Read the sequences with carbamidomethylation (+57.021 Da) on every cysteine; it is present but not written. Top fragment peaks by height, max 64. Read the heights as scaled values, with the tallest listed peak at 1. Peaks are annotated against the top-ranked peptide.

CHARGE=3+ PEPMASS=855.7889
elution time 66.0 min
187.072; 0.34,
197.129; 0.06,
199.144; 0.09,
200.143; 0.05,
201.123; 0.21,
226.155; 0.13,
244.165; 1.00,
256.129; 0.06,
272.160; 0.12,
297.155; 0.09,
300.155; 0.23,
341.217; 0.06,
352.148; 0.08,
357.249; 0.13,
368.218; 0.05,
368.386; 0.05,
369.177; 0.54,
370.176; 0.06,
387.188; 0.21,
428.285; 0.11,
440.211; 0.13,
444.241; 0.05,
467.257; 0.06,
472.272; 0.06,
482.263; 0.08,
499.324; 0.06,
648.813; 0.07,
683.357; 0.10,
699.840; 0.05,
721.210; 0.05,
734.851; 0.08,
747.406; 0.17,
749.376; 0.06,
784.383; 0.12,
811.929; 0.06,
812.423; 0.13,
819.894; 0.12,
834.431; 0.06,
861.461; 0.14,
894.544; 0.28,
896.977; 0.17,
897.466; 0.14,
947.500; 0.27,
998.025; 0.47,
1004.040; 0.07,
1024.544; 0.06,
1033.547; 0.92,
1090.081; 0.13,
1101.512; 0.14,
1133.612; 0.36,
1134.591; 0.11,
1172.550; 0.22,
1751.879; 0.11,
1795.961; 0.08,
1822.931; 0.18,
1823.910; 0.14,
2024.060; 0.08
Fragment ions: 244.165: y2 +PK, 357.249: y3 +L, 428.285: y4 +A, 499.324: y5 +A, 894.544: y9, 747.406: y15^2, 811.929: y16^2 +E, 861.461: y17^2 +V, 896.977: y18^2 +A, 947.500: y19^2 +T, 998.025: y20^2 +T, 1033.547: y21^2 +A, 1090.081: y22^2 +I, 1133.612: y23^2 +S, 187.072: b2 +GE, 300.155: b3 +I, 387.188: b4 +S, 226.155: y2-H2O, 1024.544: y21-H2O^2, 369.177: b4-H2O, 482.263: b5-H2O, 272.160: a3, 201.123: internal IS, 297.155: internal PAQ
Ranking:
1) GEISIATTAVEGAERADPAQVAALPK	0.99
Mods: none
Calculated monoisotopic mass: 2564.3446 Da
Error: +0.1 ppm
Share of listed intensity explained: 68%
Bonds covered: 15 of 25
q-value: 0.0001
Taxon: Aspergillus brasiliensis
Precursor neutral mass: 2564.345 Da
Residues the ladder does not order: G1-E2, G12-D17, P18-V21, P25-K26

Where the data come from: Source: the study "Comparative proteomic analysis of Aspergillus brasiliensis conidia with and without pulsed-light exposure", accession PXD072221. Organism(s): Aspergillus brasiliensis CBS 101740. The sample: strain: CBS 101740; material: conidia; treatment: untreated control; dose: 0 J/cm2. Proteolysis: trypsin. Instrument of acquisition: Q Exactive HF.